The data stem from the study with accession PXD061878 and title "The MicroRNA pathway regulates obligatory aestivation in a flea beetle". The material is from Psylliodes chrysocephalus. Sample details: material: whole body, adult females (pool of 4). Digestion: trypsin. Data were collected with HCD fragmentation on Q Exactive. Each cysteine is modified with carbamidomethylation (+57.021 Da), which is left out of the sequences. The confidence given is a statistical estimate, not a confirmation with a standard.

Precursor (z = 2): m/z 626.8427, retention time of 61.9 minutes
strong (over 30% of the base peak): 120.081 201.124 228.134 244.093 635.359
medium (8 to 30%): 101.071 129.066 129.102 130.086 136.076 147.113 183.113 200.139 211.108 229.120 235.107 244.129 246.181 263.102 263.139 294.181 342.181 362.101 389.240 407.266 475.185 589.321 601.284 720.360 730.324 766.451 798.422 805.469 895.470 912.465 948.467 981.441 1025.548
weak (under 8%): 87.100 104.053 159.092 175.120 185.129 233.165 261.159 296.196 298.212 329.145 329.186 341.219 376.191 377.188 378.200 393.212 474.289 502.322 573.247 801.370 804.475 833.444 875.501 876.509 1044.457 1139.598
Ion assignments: {"y1": 147.11, "y2": 294.18, "y3": 407.27, "y5": 635.36, "y6": 798.42, "y7": 912.47, "y8": 1025.55, "y9": 1139.60, "b2": 228.13, "b3": 341.22, "y1-18": 129.10, "y1-17": 130.09, "b2-17": 211.11, "a2": 200.14, "internal-LF-28": 233.17, "internal-LF": 261.16, "immonium M": 104.05, "immonium F": 120.08, "immonium Y": 136.08}
Ranked matches:
#1 LNINYPMLFK (prob. 0.99)
Molecular formula: C60H93N13O14S
Precursor mass error: +1.8 ppm
Intensity explained: 45%
Cleavages seen: 8 of 9
Probably co-isolated: DLKEDEAQDLMDDIVK (3+), giving b2 229.12, y2 246.18, y4 474.29, y5 589.32, b5 601.28, y6 720.36, b6 730.32, y7 833.44, y8 948.47